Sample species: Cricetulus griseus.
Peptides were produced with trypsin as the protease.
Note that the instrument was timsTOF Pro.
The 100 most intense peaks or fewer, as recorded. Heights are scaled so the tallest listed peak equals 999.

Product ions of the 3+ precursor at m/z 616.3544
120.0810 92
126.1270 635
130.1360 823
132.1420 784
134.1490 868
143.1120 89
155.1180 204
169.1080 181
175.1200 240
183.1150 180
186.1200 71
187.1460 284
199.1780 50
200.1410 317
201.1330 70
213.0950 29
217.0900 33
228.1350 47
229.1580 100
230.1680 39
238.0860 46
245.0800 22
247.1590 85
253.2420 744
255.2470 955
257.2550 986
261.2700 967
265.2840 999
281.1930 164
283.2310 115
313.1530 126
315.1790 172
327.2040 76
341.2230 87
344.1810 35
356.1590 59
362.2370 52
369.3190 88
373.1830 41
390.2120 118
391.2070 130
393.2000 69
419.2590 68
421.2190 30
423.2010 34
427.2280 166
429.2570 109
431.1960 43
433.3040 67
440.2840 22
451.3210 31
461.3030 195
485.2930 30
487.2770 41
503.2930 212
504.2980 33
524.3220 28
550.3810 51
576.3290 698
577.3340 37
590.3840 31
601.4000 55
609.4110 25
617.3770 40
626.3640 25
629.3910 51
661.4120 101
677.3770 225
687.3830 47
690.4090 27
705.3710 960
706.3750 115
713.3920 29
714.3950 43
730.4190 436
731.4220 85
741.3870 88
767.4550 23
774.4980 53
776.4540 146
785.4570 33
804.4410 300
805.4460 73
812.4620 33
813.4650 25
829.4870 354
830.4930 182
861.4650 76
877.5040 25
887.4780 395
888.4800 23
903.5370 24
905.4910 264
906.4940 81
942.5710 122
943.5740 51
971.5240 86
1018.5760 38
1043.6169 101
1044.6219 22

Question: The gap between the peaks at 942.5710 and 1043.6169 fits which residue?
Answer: The residue mass of threonine (T) is 101.0477, which matches the gap of 101.0459.

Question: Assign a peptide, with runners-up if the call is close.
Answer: (tmtpro)-GVDEVTIVNILTNR
ID confidence: 99%

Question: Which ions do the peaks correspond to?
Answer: 705.3710 [b4], 134.1490 [reporter], 130.1360 [reporter], 132.1420 [reporter], 576.3290 [b3], 126.1270 [reporter], 730.4190 [y6], 887.4780 [b6-18], 829.4870 [y7], 804.4410 [b5], 905.4910 [b6], 175.1200 [y1], 677.3770 [a4], 503.2930 [y4], 461.3030 [b2], 830.4930 [y7 iso1], 942.5710 [y8], 390.2120 [y3], 706.3750 [b4 iso1], 1043.6169 [y9], 731.4220 [y6 iso1], 906.4940 [b6 iso1], 327.2040 [int IVN], 805.4460 [b5 iso1], 433.3040 [a2], 362.2370 [b1], 943.5740 [y8 iso1], 373.1830 [y3-17], 1018.5760 [b7], 577.3340 [b3 iso1], 504.2980 [y4 iso1], 812.4620 [y7-17], 713.3920 [y6-17], 813.4650 [y7-17 iso1], 888.4800 [b6-18 iso1], 440.2840 [int IVNI], 1044.6219 [y9 iso1]

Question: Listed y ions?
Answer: y1, y3, y4, y6, y7, y8 and y9.

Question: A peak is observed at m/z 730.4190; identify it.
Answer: It is y6 at m/z 730.4190: the last 6 residues (NILTNR), charge 1+.